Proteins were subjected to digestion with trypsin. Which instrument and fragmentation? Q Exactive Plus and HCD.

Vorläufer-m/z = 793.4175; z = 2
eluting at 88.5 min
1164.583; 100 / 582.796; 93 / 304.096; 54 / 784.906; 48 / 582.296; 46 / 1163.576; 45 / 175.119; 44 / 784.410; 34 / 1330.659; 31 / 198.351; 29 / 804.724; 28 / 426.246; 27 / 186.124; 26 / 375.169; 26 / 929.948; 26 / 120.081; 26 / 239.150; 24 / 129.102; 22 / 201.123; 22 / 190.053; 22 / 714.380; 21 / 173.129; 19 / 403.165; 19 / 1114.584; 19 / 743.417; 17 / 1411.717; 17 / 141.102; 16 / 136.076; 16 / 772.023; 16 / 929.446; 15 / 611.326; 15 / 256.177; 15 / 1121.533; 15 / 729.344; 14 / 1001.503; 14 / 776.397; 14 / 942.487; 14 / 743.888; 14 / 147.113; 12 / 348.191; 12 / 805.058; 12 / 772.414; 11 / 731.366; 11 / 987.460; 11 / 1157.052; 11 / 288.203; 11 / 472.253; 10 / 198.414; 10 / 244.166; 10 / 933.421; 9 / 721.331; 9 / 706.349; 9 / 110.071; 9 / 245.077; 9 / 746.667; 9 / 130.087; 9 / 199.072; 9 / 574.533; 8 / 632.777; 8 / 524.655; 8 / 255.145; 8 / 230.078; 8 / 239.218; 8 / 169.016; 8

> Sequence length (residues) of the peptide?
Peptide length = 13 residues.

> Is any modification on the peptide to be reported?
No modifications to list.

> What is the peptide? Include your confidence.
{"VRSELEEVNNQLR": 0.99}

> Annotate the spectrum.
175.119 y1 +R; 288.203 y2 +L; 743.417 y6; 1001.503 y8 +EE; 1114.584 y9 +L; 1330.659 y11 +SE; 743.888 y12(2+) +R; 256.177 b2 +VR; 472.253 b4 +SE; 714.380 b6 +LE; 942.487 b8 +EV; 1411.717 b12; 239.150 b2-NH3; 784.410 parent-H2O(2+); 784.906 parent-NH3(2+)